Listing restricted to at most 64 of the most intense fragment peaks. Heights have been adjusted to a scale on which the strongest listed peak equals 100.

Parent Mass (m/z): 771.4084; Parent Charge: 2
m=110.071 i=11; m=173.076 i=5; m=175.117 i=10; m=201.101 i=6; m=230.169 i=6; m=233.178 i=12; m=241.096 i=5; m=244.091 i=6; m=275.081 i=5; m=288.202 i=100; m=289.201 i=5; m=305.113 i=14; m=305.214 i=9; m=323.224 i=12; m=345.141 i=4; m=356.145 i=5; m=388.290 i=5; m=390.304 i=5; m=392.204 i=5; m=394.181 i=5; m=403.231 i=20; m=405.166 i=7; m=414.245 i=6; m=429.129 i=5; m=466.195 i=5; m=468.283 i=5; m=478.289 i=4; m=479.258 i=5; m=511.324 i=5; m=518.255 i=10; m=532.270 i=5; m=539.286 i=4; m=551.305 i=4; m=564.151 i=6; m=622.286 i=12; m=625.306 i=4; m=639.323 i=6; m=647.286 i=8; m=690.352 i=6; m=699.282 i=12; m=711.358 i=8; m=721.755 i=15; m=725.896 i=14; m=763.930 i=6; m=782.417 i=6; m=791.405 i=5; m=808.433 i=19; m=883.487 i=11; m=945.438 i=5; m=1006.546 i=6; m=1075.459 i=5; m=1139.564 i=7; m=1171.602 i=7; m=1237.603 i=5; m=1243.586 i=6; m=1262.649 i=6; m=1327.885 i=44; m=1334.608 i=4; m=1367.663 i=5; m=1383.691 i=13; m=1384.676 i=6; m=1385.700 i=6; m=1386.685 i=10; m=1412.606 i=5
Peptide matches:
1. [+304.2071]-YNELSLDDIR (prob. 98%)
Mass error: -2.3 ppm
Matched intensity: 29%
Source protein: Neurobeachin-like protein 1 (NBEAL1, Q6ZS30)
Precursor neutral mass: 1540.802 Da
Order not fixed by the main ion series: N2-E3, L4-L6
Peak identities: 288.20: y2 | 403.23: y3 | 175.12: y1 | 518.26: y4 | 305.21: intact tag | 711.36: b3 | 1006.55: b6-H2O | 468.28: b1 | 1237.60: b8-NH3

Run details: The biological source of the sample is Homo sapiens. Sample details: run type: fraction series; material: spinal cord tissue; extract: high-pH reversed-phase peptide fraction; fraction: 54. Cleavage enzyme: trypsin. Acquisition: HCD on Orbitrap Astral.